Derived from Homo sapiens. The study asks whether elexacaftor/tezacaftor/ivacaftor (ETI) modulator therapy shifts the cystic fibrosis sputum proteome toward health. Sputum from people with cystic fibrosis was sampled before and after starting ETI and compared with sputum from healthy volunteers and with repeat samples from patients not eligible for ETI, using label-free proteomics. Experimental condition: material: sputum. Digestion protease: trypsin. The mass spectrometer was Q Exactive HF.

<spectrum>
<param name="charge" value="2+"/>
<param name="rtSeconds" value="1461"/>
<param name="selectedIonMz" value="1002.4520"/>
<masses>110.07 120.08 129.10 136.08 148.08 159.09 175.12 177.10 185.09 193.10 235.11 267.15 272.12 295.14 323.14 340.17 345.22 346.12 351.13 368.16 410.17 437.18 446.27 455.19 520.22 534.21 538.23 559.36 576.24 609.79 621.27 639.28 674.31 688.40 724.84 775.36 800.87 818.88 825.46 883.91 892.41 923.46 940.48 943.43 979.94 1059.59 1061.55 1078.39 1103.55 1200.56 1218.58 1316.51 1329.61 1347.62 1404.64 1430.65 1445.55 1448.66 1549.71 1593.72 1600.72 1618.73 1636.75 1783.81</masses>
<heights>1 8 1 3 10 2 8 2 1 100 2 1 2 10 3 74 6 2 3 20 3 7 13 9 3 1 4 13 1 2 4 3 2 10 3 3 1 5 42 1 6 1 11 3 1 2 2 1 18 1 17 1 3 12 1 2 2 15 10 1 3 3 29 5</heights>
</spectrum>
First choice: (cam)-YFSTTEDYDHEITGLR (prob. 60%)
Neutral mass: 2002.889 Da
Peak assignments: [(193.10, "a1"), (340.17, "a2"), (825.46, "y7"), (1636.75, "y14"), (368.16, "b2"), (1103.55, "y9"), (1218.58, "y10"), (1448.66, "y12"), (559.36, "y5"), (446.27, "y4"), (1347.62, "y11"), (940.48, "y8"), (688.40, "y6"), (1549.71, "y13"), (455.19, "b3"), (175.12, "y1"), (120.08, "immonium F"), (437.18, "b3-H2O"), (345.22, "y3"), (892.41, "y15(2+)"), (1783.81, "y15"), (818.88, "y14(2+)"), (538.23, "b4-H2O"), (639.28, "b5-H2O"), (1618.73, "y14-H2O"), (136.08, "immonium Y"), (775.36, "y13(2+)"), (1329.61, "y11-H2O"), (724.84, "y12(2+)"), (674.31, "y11(2+)"), (346.12, "int TED"), (1430.65, "y12-H2O"), (1445.55, "b11"), (609.79, "y10(2+)"), (235.11, "int FS"), (1316.51, "b10"), (110.07, "immonium H"), (1200.56, "y10-H2O"), (923.46, "y8-NH3")]